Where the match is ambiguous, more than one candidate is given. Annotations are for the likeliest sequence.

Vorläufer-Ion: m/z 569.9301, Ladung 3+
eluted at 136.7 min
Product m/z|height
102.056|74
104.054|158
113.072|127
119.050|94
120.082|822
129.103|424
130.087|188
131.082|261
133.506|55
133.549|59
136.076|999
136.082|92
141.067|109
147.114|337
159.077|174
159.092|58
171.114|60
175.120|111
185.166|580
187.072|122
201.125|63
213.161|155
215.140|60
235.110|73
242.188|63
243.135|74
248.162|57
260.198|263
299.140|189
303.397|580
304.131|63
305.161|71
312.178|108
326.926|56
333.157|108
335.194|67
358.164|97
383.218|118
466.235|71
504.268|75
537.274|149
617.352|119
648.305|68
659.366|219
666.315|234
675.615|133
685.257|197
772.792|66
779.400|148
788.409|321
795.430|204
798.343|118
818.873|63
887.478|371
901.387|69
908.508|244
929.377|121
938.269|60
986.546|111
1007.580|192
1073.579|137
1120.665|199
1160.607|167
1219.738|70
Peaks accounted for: 147.114 y1 +K, 248.162 y2 +T, 335.194 y3 +S, 466.235 y4 +M, 537.274 y5 +A, 666.315 y6 +E, 779.400 y7 +L, 818.873 y14++, 159.077 b2 +AS, 685.257 b6, 798.343 b7 +L, 929.377 b8 +M, 129.103 y1-H2O, 130.087 y1-NH3, 648.305 y6-H2O, 141.067 b2-H2O, 131.082 a2, 901.387 a8, 102.056 immonium E, 104.054 immonium M, 120.082 immonium F
Putative IDs:
  ASNFQDLMLEAMSTK with a sodium ion in place of a proton (+21.982 Da) (unlocalised) [0.90]
Measured neutral mass: 1706.768 Da

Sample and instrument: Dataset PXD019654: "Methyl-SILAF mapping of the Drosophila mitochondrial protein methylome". The origin of the sample is Drosophila melanogaster. The proteins underwent trypsin digestion. Fragmented using HCD.